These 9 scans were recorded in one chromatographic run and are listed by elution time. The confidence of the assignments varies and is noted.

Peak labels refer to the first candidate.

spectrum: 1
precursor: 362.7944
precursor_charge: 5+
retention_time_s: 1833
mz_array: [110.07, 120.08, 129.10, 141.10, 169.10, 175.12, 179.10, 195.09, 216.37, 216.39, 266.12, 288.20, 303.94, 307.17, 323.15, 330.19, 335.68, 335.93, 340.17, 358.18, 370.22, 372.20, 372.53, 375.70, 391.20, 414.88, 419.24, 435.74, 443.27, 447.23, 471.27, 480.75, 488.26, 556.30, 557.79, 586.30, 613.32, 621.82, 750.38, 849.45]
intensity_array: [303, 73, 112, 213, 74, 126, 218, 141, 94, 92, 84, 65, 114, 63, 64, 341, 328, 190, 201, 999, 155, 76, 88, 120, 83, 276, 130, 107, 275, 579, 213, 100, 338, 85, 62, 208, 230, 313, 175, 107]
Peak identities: 110.07 (imm(H)), 141.10 (int. PA-CO), 169.10 (int. PA), 175.12 (y1), 195.09 (int. GH), 266.12 (int. HQ), 288.20 (y2), 307.17 (y5 2+), 323.15 (int. GHQ), 330.19 (a4), 340.17 (b4-H2O), 358.18 (b4), 372.20 (y9 3+), 372.53 (y9 3+ isotope), 375.70 (y6 2+), 391.20 (y10 3+), 414.88 (y11 3+), 419.24 (y3), 443.27 (a5), 447.23 (y12 3+), 471.27 (b5), 480.75 (y8-NH3 2+), 556.30 (y4), 557.79 (y9 2+), 586.30 (y10 2+), 613.32 (y5), 621.82 (y11 2+), 750.38 (y6), 849.45 (y7)
Proposed sequence: RGGSLPAGHQVHGHMLR
How sure: almost certain
Runners-up: none close

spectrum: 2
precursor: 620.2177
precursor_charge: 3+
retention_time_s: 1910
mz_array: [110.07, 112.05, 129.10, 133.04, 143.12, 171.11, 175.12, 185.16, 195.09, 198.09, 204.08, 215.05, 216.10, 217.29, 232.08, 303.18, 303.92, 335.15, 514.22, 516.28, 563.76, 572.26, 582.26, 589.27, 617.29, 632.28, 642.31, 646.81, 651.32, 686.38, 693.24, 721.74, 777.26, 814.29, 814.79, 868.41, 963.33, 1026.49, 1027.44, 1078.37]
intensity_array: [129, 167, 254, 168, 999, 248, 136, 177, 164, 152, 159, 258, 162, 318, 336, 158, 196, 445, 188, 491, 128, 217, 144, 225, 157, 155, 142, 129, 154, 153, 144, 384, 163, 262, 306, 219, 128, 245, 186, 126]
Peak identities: 110.07 (imm(H)), 133.04 (imm(C(cam))), 175.12 (y1), 204.08 (a2), 232.08 (b2), 335.15 (y2), 693.24 (y10 2+), 721.74 (y11 2+), 777.26 (y12-NH3 2+), 814.29 (y13 2+), 814.79 (y13 2+ isotope), 963.33 (y7), 1078.37 (y8)
Proposed sequence: AC(cam)GQGFC(cam)DEC(cam)SHDC(cam)R
How sure: almost certain
Runners-up: none close

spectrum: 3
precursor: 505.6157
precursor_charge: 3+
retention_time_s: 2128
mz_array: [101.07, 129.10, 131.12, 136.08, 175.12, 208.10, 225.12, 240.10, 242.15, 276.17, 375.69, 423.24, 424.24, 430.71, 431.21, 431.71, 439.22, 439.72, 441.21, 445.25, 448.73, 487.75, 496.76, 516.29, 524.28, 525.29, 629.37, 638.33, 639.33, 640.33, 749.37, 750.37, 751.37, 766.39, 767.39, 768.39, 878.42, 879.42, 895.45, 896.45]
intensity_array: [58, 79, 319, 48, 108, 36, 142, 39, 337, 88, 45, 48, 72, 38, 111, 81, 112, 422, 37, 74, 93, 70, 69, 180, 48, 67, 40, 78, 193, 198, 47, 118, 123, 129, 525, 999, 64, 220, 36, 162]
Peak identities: 101.07 (imm(Q)), 175.12 (y1), 445.25 (y4), 516.29 (y5), 629.37 (y6), 640.33 (b6-H2O)
Proposed sequence: NTKKEGDLLAAQAR
How sure: highly likely
Runners-up: none close

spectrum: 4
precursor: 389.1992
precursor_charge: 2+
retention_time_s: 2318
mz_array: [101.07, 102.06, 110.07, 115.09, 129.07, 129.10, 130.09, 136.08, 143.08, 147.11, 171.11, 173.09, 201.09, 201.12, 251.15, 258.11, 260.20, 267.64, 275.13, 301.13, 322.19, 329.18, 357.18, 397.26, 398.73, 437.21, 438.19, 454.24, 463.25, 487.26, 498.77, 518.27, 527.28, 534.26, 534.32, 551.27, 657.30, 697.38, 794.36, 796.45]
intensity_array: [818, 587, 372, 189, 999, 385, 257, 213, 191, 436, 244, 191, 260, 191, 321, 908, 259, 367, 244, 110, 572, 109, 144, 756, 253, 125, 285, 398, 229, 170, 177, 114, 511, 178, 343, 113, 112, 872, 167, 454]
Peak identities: 115.09 (a2), 143.08 (b2), 267.64 (y4 2+), 322.19 (y2), 437.21 (y3), 534.26 (y4)
Proposed sequence: AATPDFR
How sure: highly likely
Runners-up: none close
Likely also present: IGAEVYHHLK, 3+, precursor 389.55. Ions: 147.11 (y1), 171.11 (b2), 260.20 (y2), 397.26 (y3), 534.32 (y4), 697.38 (y5), 796.45 (y6)

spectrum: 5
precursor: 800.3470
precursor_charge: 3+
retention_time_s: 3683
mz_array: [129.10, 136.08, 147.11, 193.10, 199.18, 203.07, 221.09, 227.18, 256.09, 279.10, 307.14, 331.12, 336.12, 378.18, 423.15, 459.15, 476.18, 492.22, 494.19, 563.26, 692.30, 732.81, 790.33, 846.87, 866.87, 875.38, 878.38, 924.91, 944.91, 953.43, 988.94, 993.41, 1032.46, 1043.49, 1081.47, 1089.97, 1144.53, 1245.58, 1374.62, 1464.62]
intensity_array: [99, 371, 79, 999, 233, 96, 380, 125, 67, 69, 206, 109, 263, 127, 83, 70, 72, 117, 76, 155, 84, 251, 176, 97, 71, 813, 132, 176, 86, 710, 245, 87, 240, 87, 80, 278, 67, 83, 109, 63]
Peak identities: 129.10 (y1-H2O), 136.08 (imm(Y)), 147.11 (y1), 193.10 (a2), 203.07 (int. DS), 221.09 (b2), 279.10 (int. YD), 307.14 (y2), 331.12 (int. DSAG), 336.12 (b3), 378.18 (y3), 423.15 (b4), 476.18 (b5-H2O), 492.22 (y4), 494.19 (b5), 563.26 (y5), 692.30 (y6), 732.81 (y13 2+), 790.33 (y14 2+), 846.87 (y15 2+), 866.87 (y16-NH3 2+), 875.38 (y16 2+), 878.38 (y7), 924.91 (y17 2+), 944.91 (y18-NH3 2+), 953.43 (y18 2+), 988.94 (y19 2+), 993.41 (y8), 1032.46 (y20 2+), 1081.47 (y21-NH3 2+), 1089.97 (y21 2+), 1464.62 (y13)
Proposed sequence: GYDSAGVGLDGGNDKDWEANAC(cam)K
How sure: almost certain
Runners-up: none close
Likely also present: LIETTSNMNSSYIK, 2+, precursor 800.89. Ions: 227.18 (b2), 1043.49 (y9), 1144.53 (y10), 1245.58 (y11), 1374.62 (y12)

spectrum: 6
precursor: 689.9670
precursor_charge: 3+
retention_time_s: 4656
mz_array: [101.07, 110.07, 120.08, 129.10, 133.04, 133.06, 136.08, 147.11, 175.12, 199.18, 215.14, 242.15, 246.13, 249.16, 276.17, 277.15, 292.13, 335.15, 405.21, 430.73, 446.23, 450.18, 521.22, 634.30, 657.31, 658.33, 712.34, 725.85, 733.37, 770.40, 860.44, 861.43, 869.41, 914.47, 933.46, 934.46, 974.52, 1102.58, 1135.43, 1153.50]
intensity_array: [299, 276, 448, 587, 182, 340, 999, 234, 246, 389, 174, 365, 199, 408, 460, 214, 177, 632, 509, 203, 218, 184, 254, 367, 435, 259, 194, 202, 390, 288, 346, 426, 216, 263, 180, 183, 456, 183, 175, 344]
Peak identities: 110.07 (imm(H)), 120.08 (imm(F)), 129.10 (y1-H2O), 133.04 (imm(C(cam))), 136.08 (imm(Y)), 147.11 (y1), 657.31 (y5), 770.40 (y6), 933.46 (y7), 934.46 (y7 isotope), 1135.43 (b10)
Proposed sequence: DC(cam)TTAHGMFNYIC(cam)NHVK
How sure: highly likely
Runners-up: none close

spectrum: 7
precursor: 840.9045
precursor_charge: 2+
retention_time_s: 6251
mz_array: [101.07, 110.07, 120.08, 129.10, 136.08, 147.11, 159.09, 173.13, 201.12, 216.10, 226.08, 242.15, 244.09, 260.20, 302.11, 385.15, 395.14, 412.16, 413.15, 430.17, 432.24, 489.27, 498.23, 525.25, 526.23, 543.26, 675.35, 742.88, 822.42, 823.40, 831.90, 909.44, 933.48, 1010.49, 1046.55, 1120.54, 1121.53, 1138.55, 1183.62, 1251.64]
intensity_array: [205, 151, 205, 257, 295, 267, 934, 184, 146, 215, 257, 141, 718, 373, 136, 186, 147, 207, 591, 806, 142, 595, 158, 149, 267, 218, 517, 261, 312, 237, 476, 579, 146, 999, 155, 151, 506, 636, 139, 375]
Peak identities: 101.07 (a1), 120.08 (imm(F)), 129.10 (y1-H2O), 147.11 (y1), 159.09 (imm(W)), 216.10 (a2), 226.08 (b2-H2O), 242.15 (int. LQ), 244.09 (b2), 260.20 (y2), 302.11 (int. DW), 412.16 (b3-H2O), 413.15 (b3-NH3), 430.17 (b3), 432.24 (y4), 489.27 (y5), 525.25 (b4-H2O), 526.23 (b4-NH3), 543.26 (b4), 675.35 (y6), 822.42 (y7), 831.90 (precursor-H2O 2+), 909.44 (y8), 1010.49 (y9), 1120.54 (y10-H2O), 1121.53 (y10-NH3), 1138.55 (y10), 1251.64 (y11)
Proposed sequence: QDWLQTSFWGGDLK
How sure: almost certain
Runners-up: none close

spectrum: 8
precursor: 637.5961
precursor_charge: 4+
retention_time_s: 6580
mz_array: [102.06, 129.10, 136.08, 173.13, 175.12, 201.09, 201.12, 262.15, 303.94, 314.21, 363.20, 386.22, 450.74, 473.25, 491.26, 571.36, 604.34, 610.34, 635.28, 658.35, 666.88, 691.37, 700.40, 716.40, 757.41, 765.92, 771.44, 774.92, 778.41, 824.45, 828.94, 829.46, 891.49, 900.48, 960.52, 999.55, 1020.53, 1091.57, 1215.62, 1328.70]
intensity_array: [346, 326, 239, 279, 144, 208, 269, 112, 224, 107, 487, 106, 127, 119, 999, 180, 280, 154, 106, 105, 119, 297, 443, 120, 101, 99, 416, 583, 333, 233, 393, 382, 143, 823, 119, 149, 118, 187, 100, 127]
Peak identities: 102.06 (imm(E)), 173.13 (int. LS-CO), 175.12 (y1), 201.09 (int. EA), 201.12 (int. LS), 262.15 (y2), 314.21 (int. LSL), 363.20 (y3), 386.22 (b7 2+), 450.74 (b8 2+), 473.25 (y4-H2O), 491.26 (y4), 571.36 (b5), 604.34 (y5), 610.34 (y11 2+), 666.88 (y12 2+), 691.37 (y6), 700.40 (b6), 765.92 (y14-H2O 2+), 771.44 (b7), 774.92 (y14 2+), 778.41 (y7), 824.45 (y15 2+), 828.94 (b15 2+), 891.49 (y8), 900.48 (b8), 999.55 (b9), 1020.53 (y9), 1091.57 (y10), 1215.62 (b11), 1328.70 (b12)
Proposed sequence: TRLSLEAEVSELKAELSSLQTSR
How sure: almost certain
Runners-up: none close

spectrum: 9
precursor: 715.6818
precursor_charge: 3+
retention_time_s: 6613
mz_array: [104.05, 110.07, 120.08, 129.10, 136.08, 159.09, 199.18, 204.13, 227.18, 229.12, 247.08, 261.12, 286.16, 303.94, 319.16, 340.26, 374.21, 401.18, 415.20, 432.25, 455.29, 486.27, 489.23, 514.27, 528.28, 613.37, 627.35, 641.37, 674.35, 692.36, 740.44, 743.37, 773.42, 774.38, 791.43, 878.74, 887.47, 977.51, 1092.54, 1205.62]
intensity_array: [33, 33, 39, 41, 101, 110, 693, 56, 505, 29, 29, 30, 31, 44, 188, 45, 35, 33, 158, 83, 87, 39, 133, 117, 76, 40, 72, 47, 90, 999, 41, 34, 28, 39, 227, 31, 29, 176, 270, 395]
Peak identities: 104.05 (imm(M)), 110.07 (imm(H)), 136.08 (imm(Y)), 247.08 (b2)
Proposed sequence: MDYYNALNLYMHQVLTR
How sure: about even
Runners-up: PSNGNGTGLKM(ox)TSSGHVRNSK, less likely

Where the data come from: The origin of the sample is Mus musculus. Recorded for this sample: genotype: wild type; health: healthy. The protease used was trypsin. Fragmentation by HCD; spectra measured on Q Exactive HF-X.